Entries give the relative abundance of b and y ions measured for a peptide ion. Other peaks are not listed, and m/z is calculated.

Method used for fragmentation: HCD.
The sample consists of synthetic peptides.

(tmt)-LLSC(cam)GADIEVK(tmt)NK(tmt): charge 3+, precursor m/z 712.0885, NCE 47
1) 343.254=1000 b1
2) 376.276=250 y1
3) 424.292=30 y3++
4) 456.338=340 b2
5) 473.826=70 y4++
6) 490.319=280 y2
7) 538.347=40 y5++
8) 543.370=150 b3
9) 594.889=80 y6++
10) 703.401=60 b4
11) 716.432=10 y9++
12) 760.422=90 b5
13) 831.460=40 b6
14) 847.577=60 y3
15) 946.487=280 b7
16) 946.645=20 y4
17) 1059.571=40 b8
18) 1075.688=20 y5
19) 1188.613=70 b9
20) 1287.682=20 b10

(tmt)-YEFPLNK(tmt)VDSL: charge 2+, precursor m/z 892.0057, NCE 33
1) 393.234=160 b1
2) 522.276=380 b2
3) 557.837=10 y8++
4) 669.345=270 b3
5) 675.895=170 b7++
6) 725.429=190 b8++
7) 766.397=20 b4
8) 782.942=1000 b9++
9) 790.487=40 y5
10) 826.458=130 b10++
11) 879.481=40 b5
12) 904.530=60 y6
13) 993.524=30 b6
14) 1017.614=10 y7
15) 1114.667=230 y8
16) 1261.735=80 y9
17) 1390.778=50 y10

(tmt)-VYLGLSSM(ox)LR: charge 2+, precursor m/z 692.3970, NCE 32
1) 175.119=531 y1
2) 288.203=122 y2
3) 329.239=1000 b1
4) 435.238=10 y3
5) 492.302=551 b2
6) 522.270=31 y4
7) 528.281=20 y9++
8) 605.386=377 b3
9) 609.302=41 y5
10) 662.407=408 b4
11) 722.387=31 y6
12) 775.492=377 b5
13) 779.408=184 y7
14) 862.524=275 b6
15) 892.492=122 y8
16) 949.556=224 b7
17) 1055.555=326 y9
18) 1096.591=112 b8
19) 1209.675=61 b9

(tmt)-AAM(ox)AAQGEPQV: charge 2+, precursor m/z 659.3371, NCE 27
1) 246.145=30 y2
2) 343.198=1000 y3
3) 519.280=10 b3
4) 529.262=10 y5
5) 590.317=40 b4
6) 661.354=100 b5
7) 789.413=130 b6
8) 846.434=40 b7
9) 975.477=980 b8

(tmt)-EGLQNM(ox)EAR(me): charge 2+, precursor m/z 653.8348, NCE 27
1) 189.135=300 y1
2) 260.172=1000 y2
3) 359.213=280 b1
4) 389.214=60 y3
5) 529.318=90 b3
6) 650.293=70 y5
7) 657.377=160 b4
8) 771.420=80 b5
9) 948.457=310 y8
10) 1047.498=480 b7
11) 1118.535=220 b8

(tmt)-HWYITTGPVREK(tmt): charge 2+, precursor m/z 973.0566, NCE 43
1) 367.229=1000 b1
2) 376.276=230 y1
3) 505.318=170 y2
4) 553.308=370 b2
5) 661.419=50 y3
6) 716.372=300 b3
7) 829.456=110 b4
8) 857.541=60 y5
9) 914.562=150 y6
10) 1015.610=70 y7
11) 1116.657=130 y8
12) 1229.741=120 y9
13) 1392.805=130 y10
14) 1578.884=100 y11

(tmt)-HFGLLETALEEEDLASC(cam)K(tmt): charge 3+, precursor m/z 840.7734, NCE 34
1) 342.705=136 b4++
2) 367.229=86 b1
3) 376.276=704 y1
4) 399.247=161 b5++
5) 463.768=333 b6++
6) 514.298=444 b2
7) 536.306=407 y2
8) 549.811=407 b8++
9) 571.319=86 b3
10) 606.353=111 b9++
11) 623.338=1000 y3
12) 670.874=235 b10++
13) 684.403=284 b4
14) 694.376=790 y4
15) 735.396=222 b11++
16) 797.487=235 b5
17) 799.917=86 b12++
18) 807.460=185 y5
19) 857.430=407 b13++
20) 922.487=271 y6
21) 926.530=235 b6
22) 1027.577=99 b7
23) 1051.529=148 y7
24) 1098.615=222 b8
25) 1180.572=136 y8
26) 1211.699=123 b9
27) 1309.614=99 y9
28) 1340.741=49 b10

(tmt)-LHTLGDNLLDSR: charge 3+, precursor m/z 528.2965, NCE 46
1) 175.119=170 y1
2) 240.660=360 b2++
3) 262.151=1000 y2
4) 291.184=200 b3++
5) 343.254=670 b1
6) 347.726=20 b4++
7) 376.237=20 b5++
8) 377.178=100 y3
9) 433.750=60 b6++
10) 480.313=480 b2
11) 490.262=90 y4
12) 490.772=10 b7++
13) 581.361=120 b3
14) 603.346=50 y5
15) 694.445=20 b4
16) 717.389=90 y6
17) 832.416=20 y7
18) 866.493=30 b6
19) 889.437=80 y8
20) 980.536=10 b7
21) 1002.521=10 y9

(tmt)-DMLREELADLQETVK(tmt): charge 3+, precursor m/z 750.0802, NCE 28
1) 345.197=71 b1
2) 373.215=36 b4++
3) 376.276=322 y1
4) 475.344=179 y2
5) 502.258=107 b6++
6) 558.800=36 b7++
7) 576.392=250 y3
8) 594.318=71 b8++
9) 651.832=1000 b9++
10) 705.434=250 y4
11) 708.374=143 b10++
12) 772.403=214 b11++
13) 833.493=107 y5
14) 836.924=179 b12++
15) 887.448=107 b13++
16) 946.577=322 y6
17) 952.522=71 y14++
18) 1061.604=36 y7
19) 1302.656=143 b9
20) 1415.740=36 b10

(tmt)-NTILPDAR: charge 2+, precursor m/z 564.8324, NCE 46
1) 175.119=310 y1
2) 246.156=1000 y2
3) 344.213=180 b1
4) 361.183=10 y3
5) 445.261=420 b2
6) 458.236=40 y4
7) 558.345=230 b3
8) 571.320=20 y5
9) 671.429=80 b4
10) 684.404=20 y6
11) 785.452=10 y7
12) 883.509=30 b6